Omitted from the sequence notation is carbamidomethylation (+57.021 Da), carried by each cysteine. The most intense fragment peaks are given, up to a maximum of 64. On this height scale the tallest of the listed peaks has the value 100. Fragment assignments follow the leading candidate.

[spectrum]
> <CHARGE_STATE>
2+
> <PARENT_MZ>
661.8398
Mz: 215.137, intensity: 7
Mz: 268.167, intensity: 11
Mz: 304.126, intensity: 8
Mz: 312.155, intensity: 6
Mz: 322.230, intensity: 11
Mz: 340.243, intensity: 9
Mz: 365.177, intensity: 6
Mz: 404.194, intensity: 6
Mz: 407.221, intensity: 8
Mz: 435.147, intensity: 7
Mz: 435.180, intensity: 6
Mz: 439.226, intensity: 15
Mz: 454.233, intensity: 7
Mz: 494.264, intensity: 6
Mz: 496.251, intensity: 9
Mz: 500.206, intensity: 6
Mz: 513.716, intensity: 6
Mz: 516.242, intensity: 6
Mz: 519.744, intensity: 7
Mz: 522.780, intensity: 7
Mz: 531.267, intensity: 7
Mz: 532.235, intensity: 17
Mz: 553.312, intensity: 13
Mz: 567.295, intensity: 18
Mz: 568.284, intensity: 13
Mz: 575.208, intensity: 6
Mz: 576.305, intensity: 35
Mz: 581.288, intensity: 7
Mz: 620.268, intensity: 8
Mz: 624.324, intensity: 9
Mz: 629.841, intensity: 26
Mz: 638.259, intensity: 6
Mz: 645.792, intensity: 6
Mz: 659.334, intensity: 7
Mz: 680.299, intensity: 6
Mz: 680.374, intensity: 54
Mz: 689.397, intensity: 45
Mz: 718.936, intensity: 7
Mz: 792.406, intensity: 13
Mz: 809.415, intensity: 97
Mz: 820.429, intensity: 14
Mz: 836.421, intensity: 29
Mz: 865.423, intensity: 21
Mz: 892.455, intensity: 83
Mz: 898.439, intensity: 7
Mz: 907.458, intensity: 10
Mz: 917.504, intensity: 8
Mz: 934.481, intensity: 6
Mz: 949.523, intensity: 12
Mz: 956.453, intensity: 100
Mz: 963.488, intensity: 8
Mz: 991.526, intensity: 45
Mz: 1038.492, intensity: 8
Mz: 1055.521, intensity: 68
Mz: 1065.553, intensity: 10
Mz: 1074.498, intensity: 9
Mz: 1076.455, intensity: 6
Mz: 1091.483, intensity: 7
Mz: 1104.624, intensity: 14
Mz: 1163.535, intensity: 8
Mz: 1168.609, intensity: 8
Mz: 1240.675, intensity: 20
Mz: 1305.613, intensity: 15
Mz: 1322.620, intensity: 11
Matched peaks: 439.226 y3 +TYR | 567.295 y4 +Q | 680.374 y5 +L | 809.415 y6 +E | 956.453 y7 +M(ox) | 1055.521 y8 +V | 1168.609 y9 +I | 268.167 b3 +GPI | 892.455 y7-64 | 991.526 y8-64 | 1038.492 y8-17 | 519.744 y8-17^2 | 624.324 y10-18^2 | 496.251 b5-18 | 629.841 parent-64^2
Possible sequences:
1. GPIVM(ox)ELQTYR (prob. 0.99)
Mods: oxidation on M5
Calculated monoisotopic mass: 1321.6700 Da
Explained intensity: 51%
Cleavages seen: 7 of 10
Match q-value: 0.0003
Protein: Pyruvate dehydrogenase E1 component subunit alpha, testis-specific form, mitochondrial (Pdha2, P35487)
Residues: 279-289
Observed mass: 1321.665 Da
Order not fixed by the main ion series: G1-P2, T9-R11

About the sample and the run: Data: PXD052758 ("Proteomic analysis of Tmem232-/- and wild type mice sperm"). Sampled organism(s): Mus musculus. The sample: material: sperm from caudal epididymis; time: 8 weeks old; multiplexed genotypes: Tmem232 knockout and wild type. Proteolysis was carried out with trypsin. Data acquired on timsTOF Pro. These are deconvoluted peaks, so an ion of higher charge, the precursor included, can appear at its 1+ m/z.